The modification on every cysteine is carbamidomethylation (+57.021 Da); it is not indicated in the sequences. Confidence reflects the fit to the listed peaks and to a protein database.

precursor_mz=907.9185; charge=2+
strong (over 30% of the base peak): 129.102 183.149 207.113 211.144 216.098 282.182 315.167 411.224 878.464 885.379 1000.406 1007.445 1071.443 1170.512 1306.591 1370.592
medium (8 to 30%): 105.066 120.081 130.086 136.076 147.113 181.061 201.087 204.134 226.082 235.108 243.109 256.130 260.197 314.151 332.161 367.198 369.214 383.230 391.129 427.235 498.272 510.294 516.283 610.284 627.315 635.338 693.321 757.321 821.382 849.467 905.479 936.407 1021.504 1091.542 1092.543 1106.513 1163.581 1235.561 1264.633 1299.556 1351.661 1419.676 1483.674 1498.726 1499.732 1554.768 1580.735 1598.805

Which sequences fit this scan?
SFPIAEVADGAM[+15.9949]NEYGK (99%)

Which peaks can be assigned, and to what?
- 147.113: y1
- 204.134: y2
- 367.198: y3
- 610.284: y5
- 757.321: y6
- 885.379: y8
- 1000.406: y9
- 1071.443: y10
- 1170.512: y11
- 1299.556: y12
- 1370.592: y13
- 1483.674: y14
- 1580.735: y15
- 235.108: b2
- 332.161: b3
- 516.283: b5
- 129.102: y1-H2O
- 130.086: y1-NH3
- 693.321: y6-CH4SO
- 821.382: y8-CH4SO
- 936.407: y9-CH4SO
- 1007.445: y10-CH4SO
- 1106.513: y11-CH4SO
- 1235.561: y12-CH4SO
- 1306.591: y13-CH4SO
- 1419.676: y14-CH4SO
- 314.151: b3-H2O
- 427.235: b4-H2O
- 498.272: b5-H2O
- 627.315: b6-H2O
- 207.113: a2
- 282.182: internal-PIA
- 391.129: internal-M[+15.9949]NE
- 411.224: internal-PIAE
- 510.294: internal-PIAEV
- 120.081: immonium F
- 136.076: immonium Y

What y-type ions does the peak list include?
y1, y2, y3, y5, y6, y8, y9, y10, y11, y12, y13, y14 and y15.

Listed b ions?
b2, b3 and b5.